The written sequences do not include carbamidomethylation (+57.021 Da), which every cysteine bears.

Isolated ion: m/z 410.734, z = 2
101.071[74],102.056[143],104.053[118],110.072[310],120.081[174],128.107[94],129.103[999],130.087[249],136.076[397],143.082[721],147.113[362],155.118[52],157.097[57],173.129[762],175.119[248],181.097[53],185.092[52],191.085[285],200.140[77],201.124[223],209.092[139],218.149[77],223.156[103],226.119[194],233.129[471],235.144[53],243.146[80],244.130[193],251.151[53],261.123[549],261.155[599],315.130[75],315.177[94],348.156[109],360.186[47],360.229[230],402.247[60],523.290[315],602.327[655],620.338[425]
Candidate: ISPYVNK
P(correct): 0.99
PTMs: none
Theoretical neutral mass: 819.4491 Da
Matched intensity: 50%
Backbone bonds with an ion: 5 of 6
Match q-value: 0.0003
Protein match: Amino acid permease (ycaM, A0A0B7GTE5)
Position in protein: 221-227
Observed mass: 819.453 Da
Order not fixed by the main ion series: I1-S2
Fragment annotation: 147.113 [y1], 261.155 [y2], 360.229 [y3], 523.290 [y4], 620.338 [y5], 201.124 [b2], 129.103 [y1-H2O], 130.087 [y1-NH3], 243.146 [y2-H2O], 244.130 [y2-NH3], 173.129 [a2], 348.156 [int. SPY], 136.076 [Y immonium]

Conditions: The sample: material: cell pellet. The proteins were cleaved with trypsin. Tandem mass spectra were obtained on Q Exactive.